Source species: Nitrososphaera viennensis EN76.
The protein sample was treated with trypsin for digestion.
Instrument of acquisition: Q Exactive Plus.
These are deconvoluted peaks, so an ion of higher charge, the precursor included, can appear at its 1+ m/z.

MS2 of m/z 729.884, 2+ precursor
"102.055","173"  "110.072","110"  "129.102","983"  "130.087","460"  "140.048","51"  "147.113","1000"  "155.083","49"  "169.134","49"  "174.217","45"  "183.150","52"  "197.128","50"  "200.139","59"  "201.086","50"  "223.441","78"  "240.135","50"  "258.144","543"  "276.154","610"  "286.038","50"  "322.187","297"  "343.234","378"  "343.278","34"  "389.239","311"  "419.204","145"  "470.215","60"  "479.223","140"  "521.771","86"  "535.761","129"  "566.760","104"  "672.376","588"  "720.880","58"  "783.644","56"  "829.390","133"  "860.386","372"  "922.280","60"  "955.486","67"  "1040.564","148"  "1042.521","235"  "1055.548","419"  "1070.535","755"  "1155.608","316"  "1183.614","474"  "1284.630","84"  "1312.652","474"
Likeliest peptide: DFRGPETGPLLEK [very strong]
Elemental formula: C65H103N17O21; Cleavages seen: 7 of 12; Protein match: 4-hydroxybutyryl-CoA dehydratase (NVIE_017160, A0A060HL93); Location: 397-409; Order not fixed by the main ion series: F2-R3, G4-G8
Assignments: y1 (147.113), y2 (276.154), y3 (389.239), y10 (1040.564), y12++ (672.376), b3 (419.204), b8 (860.386), b9++ (479.223), b10 (1070.535), b10++ (535.761), b11 (1183.614), b12 (1312.652), y1-H2O (129.102), y1-NH3 (130.087), y2-H2O (258.144), b9-H2O++ (470.215), a11 (1155.608), precursor-H2O++ (720.880), GP internal (155.083), imm. E (102.055)